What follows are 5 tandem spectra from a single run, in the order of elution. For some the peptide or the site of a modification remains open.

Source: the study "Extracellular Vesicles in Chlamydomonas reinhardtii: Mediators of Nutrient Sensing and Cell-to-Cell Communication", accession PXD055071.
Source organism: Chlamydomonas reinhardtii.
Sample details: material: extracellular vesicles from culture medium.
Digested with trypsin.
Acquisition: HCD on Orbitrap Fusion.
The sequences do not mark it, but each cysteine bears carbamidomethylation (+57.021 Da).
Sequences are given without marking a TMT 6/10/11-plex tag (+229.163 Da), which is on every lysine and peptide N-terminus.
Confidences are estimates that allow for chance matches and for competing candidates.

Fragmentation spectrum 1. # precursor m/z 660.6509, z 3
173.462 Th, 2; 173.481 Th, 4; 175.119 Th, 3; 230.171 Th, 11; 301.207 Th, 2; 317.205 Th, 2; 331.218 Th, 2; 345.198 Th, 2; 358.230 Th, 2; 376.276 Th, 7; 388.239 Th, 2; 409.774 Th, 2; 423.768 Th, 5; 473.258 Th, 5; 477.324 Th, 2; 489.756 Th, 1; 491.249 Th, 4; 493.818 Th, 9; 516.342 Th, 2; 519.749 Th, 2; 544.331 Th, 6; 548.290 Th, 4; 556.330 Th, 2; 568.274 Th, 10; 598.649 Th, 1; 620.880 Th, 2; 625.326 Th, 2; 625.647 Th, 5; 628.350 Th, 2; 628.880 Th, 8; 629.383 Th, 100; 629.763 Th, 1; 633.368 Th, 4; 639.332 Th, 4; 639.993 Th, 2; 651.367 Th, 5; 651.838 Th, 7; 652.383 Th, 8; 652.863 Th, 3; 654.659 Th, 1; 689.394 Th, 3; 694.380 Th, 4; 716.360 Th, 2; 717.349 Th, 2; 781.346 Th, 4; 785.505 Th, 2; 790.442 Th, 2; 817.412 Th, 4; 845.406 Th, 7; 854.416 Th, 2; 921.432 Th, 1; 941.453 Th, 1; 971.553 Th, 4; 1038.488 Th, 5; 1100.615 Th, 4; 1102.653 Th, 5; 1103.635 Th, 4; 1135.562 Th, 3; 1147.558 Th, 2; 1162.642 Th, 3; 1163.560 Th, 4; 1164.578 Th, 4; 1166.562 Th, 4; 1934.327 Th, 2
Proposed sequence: TCPQQ[Deamidated]PPSCGCTK
Match probability: 0.55
Other candidates: TCPQ[Deamidated]QPPSCGCTK (0.30)
Matched peaks (best match):
376.276,y1
477.324,y2
694.380,y4
854.416,y5
941.453,y6
1038.488,y7
519.749,y7++
1135.562,y8
568.274,y8++
331.218,b1
491.249,b2
716.360,b4
845.406,b5
817.412,a5
654.659,prec-H2O+++
230.171,cleaved tag

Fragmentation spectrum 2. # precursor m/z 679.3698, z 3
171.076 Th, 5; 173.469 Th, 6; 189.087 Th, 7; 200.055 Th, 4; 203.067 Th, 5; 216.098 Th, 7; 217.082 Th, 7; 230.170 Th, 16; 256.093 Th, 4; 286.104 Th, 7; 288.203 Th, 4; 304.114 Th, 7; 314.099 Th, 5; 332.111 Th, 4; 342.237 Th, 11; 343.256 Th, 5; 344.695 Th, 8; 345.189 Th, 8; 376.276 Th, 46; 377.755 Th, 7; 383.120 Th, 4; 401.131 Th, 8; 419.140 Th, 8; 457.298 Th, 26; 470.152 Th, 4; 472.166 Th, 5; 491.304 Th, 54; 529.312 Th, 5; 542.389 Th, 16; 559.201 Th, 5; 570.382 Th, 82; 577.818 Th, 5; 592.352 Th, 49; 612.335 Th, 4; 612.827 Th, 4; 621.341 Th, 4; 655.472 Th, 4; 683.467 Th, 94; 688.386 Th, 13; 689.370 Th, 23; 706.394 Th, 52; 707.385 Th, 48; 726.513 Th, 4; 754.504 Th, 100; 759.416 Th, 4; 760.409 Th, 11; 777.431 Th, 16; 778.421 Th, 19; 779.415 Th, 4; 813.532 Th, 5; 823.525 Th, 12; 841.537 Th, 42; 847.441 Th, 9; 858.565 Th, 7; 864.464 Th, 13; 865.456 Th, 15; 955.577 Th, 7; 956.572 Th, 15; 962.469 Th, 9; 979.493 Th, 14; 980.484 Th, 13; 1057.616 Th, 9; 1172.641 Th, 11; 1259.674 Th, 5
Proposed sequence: INILASN[Deamidated]TDSANTDK
Match probability: 0.90
Other candidates: none found
Matched peaks:
376.276,y1
491.304,y2
592.352,y3
706.394,y4
777.431,y5
864.464,y6
979.493,y7
343.256,b1
457.298,b2
570.382,b3
683.467,b4
754.504,b5
841.537,b6
956.572,b7
1057.616,b8
1172.641,b9
1259.674,b10
688.386,y4-H2O
689.370,y4-NH3
344.695,y4-H2O++
345.189,y4-NH3++
759.416,y5-H2O
760.409,y5-NH3
962.469,y7-NH3
823.525,b6-H2O
542.389,a3
655.472,a4
726.513,a5
189.087,int(N[Deamidated]T-CO)
203.067,int(SN[Deamidated])
216.098,int(NT)
217.082,int(N[Deamidated]T)
286.104,int(SN[Deamidated]T-H2O)
304.114,int(SN[Deamidated]T)
314.099,int(N[Deamidated]TD-H2O)
332.111,int(N[Deamidated]TD)
419.140,int(SN[Deamidated]TD)
230.170,cleaved tag

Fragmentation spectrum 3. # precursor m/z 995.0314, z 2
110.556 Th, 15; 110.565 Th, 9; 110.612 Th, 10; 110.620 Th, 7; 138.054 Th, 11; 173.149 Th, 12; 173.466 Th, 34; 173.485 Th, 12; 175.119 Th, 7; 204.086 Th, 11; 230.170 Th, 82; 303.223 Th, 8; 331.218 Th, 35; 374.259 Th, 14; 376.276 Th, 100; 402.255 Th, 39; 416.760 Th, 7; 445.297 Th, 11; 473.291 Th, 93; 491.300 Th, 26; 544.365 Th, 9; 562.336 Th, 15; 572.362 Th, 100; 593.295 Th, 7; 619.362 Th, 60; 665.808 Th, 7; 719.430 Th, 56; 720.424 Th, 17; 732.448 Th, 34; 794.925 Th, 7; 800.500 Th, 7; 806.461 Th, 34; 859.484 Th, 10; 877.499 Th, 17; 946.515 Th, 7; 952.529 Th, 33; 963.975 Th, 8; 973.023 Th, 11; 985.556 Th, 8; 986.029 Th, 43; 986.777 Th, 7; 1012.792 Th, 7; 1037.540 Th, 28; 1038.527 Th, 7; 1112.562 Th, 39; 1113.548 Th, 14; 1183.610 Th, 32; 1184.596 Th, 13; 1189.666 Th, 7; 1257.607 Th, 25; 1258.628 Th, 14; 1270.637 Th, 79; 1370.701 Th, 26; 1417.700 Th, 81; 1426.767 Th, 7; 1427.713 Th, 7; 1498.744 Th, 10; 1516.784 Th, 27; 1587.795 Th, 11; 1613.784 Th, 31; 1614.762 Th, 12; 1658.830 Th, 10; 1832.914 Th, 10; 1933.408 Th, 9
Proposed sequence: not identified

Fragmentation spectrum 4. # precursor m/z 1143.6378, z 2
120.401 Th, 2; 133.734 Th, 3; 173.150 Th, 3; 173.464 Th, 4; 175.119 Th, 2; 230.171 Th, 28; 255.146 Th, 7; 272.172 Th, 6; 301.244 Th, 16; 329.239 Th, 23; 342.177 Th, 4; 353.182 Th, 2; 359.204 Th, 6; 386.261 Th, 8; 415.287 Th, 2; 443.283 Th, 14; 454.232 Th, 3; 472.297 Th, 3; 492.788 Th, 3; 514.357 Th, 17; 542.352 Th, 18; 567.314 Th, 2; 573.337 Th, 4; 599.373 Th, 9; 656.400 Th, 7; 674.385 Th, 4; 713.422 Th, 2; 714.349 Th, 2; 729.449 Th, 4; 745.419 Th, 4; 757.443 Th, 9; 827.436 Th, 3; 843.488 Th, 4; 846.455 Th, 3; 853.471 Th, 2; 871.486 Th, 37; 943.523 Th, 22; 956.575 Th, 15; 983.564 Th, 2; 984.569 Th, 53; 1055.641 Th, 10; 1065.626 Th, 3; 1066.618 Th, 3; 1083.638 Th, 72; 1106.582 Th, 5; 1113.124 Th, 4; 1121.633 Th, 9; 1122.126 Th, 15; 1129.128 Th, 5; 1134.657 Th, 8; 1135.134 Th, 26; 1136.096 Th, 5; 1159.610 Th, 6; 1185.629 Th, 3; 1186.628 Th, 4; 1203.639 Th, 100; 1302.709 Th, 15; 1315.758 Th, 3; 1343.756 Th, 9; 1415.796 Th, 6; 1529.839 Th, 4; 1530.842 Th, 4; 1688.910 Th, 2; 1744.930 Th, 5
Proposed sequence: VGGVGGTNLVPYPTATTISPR
Match probability: 0.99
Other candidates: none found
Matched peaks:
175.119,y1
272.172,y2
359.204,y3
573.337,y5
674.385,y6
745.419,y7
943.523,y9
1106.582,y10
1203.639,y11
1302.709,y12
1415.796,y13
1529.839,y14
1744.930,y17
329.239,b1
386.261,b2
443.283,b3
542.352,b4
599.373,b5
656.400,b6
757.443,b7
871.486,b8
984.569,b9
1083.638,b10
1343.756,b12
255.146,y2-NH3
342.177,y3-NH3
1185.629,y11-H2O
853.471,b8-H2O
1065.626,b10-H2O
1066.618,b10-NH3
301.244,a1
415.287,a3
514.357,a4
729.449,a7
843.488,a8
956.575,a9
1055.641,a10
1315.758,a12
1135.134,prec-NH3++
230.171,cleaved tag
1186.628,y11-H2O isotope
1530.842,y14 isotope

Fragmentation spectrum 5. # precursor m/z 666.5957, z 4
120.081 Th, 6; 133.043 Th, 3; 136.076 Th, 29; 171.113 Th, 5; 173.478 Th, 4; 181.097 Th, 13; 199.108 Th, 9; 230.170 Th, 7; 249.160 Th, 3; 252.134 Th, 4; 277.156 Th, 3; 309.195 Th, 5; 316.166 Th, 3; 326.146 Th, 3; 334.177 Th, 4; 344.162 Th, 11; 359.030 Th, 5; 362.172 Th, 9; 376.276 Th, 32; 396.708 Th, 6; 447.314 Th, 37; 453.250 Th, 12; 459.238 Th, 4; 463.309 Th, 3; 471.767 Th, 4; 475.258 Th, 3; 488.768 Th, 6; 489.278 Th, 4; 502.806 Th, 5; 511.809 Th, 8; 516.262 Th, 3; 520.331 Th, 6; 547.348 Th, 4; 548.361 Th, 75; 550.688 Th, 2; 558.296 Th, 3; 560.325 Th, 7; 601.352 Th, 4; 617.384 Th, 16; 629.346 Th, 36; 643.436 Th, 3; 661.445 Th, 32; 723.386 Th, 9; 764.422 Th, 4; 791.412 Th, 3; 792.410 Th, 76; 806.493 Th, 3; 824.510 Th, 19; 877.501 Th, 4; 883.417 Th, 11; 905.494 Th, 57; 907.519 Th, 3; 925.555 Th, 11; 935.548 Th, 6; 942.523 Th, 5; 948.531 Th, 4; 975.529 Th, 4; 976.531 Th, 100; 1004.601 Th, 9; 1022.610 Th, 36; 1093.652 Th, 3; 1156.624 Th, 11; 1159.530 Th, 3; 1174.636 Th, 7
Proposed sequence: GTTAYCFETM[Oxidation]LVTPNNPGSK at M+1
Match probability: 0.90
Other candidates: none found
Matched peaks:
376.276,y1
463.309,y2
520.331,y3
617.384,y4
309.195,y4++
942.523,y7
471.767,y7++
560.325,b4
723.386,b5
883.417,b6
1159.530,b8
120.081,F immonium
133.043,C(cam) immonium
136.076,Y immonium
230.170,cleaved tag